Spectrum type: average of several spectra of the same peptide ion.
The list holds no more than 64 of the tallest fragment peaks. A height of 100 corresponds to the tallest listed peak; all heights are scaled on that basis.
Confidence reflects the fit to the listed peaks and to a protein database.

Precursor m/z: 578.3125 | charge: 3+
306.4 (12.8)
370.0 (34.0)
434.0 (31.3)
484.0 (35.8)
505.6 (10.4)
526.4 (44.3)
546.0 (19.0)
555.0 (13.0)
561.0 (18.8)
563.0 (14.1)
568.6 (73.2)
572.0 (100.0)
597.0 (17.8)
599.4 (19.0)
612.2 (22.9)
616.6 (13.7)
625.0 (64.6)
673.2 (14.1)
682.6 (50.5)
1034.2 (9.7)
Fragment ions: 612.2 (y6), 306.4 (y6^2), 526.4 (y11^2), 625.0 (y13^2 +PT), 682.6 (y14^2 +N), 370.0 (b4), 484.0 (b5 +N), 1034.2 (b11), 561.0 (b12^2 +S), 673.2 (y14-H2O^2), 563.0 (b6-H2O), 434.0 (y9^2 or b9^2), 616.6 (y13-H2O^2 or y13-NH3^2), 572.0 (precursor-H2O^3)
Likeliest peptide: GNVVNPTPSPASPPVATK
Assignment confidence: good
Other possibilities: n/a
Modifications: none; Formula: C76H125N21O25; Matched intensity: 75%; Cleavages seen: 5 of 17; Order not fixed by the main ion series: G1-V4, P6-T7, P8-A11, P13-K18

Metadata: Derived from Danio rerio. Ion dissociation was performed by CID. Fragments were measured at unit resolution, so match them within 0.5 m/z.